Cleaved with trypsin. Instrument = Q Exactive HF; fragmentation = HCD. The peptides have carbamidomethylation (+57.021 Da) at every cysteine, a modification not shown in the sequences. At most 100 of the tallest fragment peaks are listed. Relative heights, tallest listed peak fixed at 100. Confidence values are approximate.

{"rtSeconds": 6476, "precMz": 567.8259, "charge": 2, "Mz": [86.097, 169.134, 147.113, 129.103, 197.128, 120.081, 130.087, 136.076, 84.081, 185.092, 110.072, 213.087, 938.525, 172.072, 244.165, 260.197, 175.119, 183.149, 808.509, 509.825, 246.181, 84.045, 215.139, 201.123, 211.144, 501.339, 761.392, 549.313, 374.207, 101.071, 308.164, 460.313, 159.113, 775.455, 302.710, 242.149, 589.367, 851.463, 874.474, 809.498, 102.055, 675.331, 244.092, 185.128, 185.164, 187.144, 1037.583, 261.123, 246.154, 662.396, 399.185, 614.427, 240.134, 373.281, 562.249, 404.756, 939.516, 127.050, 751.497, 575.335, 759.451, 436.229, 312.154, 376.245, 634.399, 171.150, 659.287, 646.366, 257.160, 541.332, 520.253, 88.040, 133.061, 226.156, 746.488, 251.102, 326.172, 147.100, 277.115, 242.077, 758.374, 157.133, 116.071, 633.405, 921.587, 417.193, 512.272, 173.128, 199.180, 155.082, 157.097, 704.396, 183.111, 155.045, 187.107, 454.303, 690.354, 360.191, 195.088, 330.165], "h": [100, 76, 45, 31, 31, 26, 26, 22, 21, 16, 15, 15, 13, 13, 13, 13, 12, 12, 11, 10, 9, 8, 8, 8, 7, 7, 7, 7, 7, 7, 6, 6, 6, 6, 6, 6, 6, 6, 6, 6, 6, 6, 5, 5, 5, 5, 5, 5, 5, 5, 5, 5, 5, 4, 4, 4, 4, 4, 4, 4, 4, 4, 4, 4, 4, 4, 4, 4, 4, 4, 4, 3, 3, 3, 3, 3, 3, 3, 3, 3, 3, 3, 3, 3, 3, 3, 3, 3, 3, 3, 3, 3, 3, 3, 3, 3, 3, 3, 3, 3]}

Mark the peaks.
147.113 = y1, 246.181 = y2, 460.313 = y4, 575.335 = y5, 775.455 = y7, 938.525 = y8, 1037.583 = y9, 197.128 = b2, 360.191 = b3, 675.331 = b6, 129.103 = y1-H2O, 130.087 = y1-NH3, 758.374 = b7-H2O, 169.134 = a2, 173.128 = SL-CO internal, 183.111 = SL-H2O internal, 187.144 = TI-CO internal, 201.123 = SL internal, 215.139 = TI internal, 251.102 = YS internal, 312.154 = LDT-H2O internal, 330.165 = LDT internal, 84.081 = Imm-K-NH3, 86.097 = Imm-L/I, 88.040 = Imm-D, 136.076 = Imm-Y

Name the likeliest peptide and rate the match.
PVYSLDTIVK - 99%

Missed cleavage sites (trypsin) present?
Count: 0.

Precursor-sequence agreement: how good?
The theoretical m/z is 567.8239, which gives an error of +3.5 ppm.